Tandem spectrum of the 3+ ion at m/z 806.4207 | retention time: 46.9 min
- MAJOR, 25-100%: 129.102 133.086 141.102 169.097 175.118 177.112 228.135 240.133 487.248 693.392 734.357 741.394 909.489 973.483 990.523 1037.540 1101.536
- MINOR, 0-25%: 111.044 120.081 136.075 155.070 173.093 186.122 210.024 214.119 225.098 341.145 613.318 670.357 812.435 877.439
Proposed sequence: EKSNFSLAILNVGAPAAGM[+15.9949]NAAVR
ID confidence: 90%
Modified residues: oxidation on M19 | Formula: C104H173N31O33S | Bond coverage: 7 of 23 | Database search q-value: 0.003 | Protein's organism: Homo sapiens | Order taken from the database: E1-S3, N4-A8, L10-V12, G13-A14, P15-A17, G18-V23
Annotated peaks: 175.118 (y1), 734.357 (y7), 973.483 (y10), 487.248 (y10++), 1101.536 (y12), 173.093 (b3++), 877.439 (b8), 990.523 (b9), 670.357 (y7-CH4SO), 741.394 (y8-CH4SO), 812.435 (y9-CH4SO), 909.489 (y10-CH4SO), 1037.540 (y12-CH4SO), 240.133 (b2-H2O), 141.102 (internal-AP-CO), 169.097 (internal-AP), 186.122 (internal-NV-CO), 214.119 (internal-NV), 228.135 (internal-LN), 120.081 (immonium F)

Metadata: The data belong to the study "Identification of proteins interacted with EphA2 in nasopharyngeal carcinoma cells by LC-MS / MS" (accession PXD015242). The sample is from Homo sapiens. Sample conditions: strain: 5-8F nasopharyngeal carcinoma cell line; material: cell lysate; health: nasopharyngeal carcinoma; extract: anti-EphA2 co-immunoprecipitate, SDS-PAGE in-gel tryptic digest. Proteins were cut into peptides with trypsin. Peptides were fragmented with HCD and the spectra were recorded on Q Exactive.